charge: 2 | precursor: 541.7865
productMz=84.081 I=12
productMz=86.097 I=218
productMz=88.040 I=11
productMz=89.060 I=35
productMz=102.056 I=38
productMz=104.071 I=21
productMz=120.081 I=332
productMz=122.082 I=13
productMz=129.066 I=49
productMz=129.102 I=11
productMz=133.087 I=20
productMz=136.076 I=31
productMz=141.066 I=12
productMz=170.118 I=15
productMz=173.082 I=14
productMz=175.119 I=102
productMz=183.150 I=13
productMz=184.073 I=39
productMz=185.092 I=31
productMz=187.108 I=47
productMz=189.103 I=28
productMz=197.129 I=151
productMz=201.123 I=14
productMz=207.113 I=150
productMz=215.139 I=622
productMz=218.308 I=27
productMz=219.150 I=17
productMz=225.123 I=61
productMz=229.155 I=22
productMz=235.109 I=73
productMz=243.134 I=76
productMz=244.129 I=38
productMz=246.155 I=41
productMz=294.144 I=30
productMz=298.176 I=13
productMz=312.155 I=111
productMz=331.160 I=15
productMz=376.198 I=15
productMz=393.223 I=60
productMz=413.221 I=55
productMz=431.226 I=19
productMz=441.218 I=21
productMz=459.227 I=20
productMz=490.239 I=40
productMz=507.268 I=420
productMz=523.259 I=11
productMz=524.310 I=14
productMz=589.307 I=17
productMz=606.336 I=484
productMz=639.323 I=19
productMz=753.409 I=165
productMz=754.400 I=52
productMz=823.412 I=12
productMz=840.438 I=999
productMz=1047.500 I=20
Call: EISFVNFAR
Posterior probability: 99%
Alternatives: none
Molecular formula: C50H75N13O14 | Matched intensity: 81% | From protein: FACT complex subunit SSRP1 (SSRP1, Q08945) | Protein's organism: Homo sapiens | Residues the ladder does not order: E1-I2
Peak annotations: y1 = 175.119, y2 = 246.155, y3 = 393.223, y4 = 507.268, y5 = 606.336, y6 = 753.409, y7 = 840.438, b2 = 243.134, y3-NH3 = 376.198, y4-NH3 = 490.239, y5-NH3 = 589.307, y7-NH3 = 823.412, b2-H2O = 225.123, b3-H2O = 312.155, b4-H2O = 459.227, a1 = 102.056, a2 = 215.139, int IS = 201.123, int SF-CO = 207.113, int SF = 235.109, Imm-L/I = 86.097, Imm-F = 120.081

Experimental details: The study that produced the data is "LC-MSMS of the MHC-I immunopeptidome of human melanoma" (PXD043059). The sample was obtained from Homo sapiens. Recorded for this sample: extract: MHC class I immunoprecipitated peptides. Keep in mind that nobody digested this sample with a protease before measuring it. Which instrument? orbitrap.